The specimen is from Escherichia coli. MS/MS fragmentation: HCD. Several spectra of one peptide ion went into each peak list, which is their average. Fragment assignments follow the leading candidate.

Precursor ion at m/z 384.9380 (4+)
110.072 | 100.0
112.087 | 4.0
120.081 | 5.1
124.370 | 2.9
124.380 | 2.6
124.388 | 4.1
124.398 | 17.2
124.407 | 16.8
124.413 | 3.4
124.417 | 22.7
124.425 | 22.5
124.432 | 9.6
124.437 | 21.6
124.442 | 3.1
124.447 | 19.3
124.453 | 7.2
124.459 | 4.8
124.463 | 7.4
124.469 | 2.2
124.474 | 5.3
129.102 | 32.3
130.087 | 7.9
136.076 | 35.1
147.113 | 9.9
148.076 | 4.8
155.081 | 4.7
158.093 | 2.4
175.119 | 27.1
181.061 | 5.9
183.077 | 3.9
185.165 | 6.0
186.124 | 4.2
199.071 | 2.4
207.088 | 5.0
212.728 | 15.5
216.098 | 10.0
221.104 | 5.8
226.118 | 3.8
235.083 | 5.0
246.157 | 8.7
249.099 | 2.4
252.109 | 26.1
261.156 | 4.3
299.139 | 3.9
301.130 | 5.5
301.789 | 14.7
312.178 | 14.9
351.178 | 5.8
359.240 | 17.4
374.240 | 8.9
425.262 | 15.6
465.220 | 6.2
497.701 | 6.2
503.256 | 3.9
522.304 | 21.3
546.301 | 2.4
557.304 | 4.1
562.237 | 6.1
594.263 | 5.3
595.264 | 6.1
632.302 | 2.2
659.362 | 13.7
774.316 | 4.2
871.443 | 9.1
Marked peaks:
m/z 110.072: imm(H)
m/z 112.087: imm(R-NH3)
m/z 136.076: imm(Y)
m/z 158.093: y1-NH3
m/z 175.119: y1
m/z 199.071: b2-NH3
m/z 216.098: b2
m/z 246.157: y2
m/z 359.240: y3
m/z 465.220: internal QAQH
m/z 522.304: y4
m/z 659.362: y5
m/z 871.443: y7
Candidate peptides:
1) SQAQHNPDHYLAR | 0.99
PTMs: none; Elemental formula: C65H97N23O21; Monoisotopic mass: 1535.7229 Da; Protein: L-methionine/branched-chain amino acid exporter YjeH (yjeH, P39277); Protein positions: 296-308; Residues whose order the peaks leave open: S1-Q2, A3-N6, P7-D8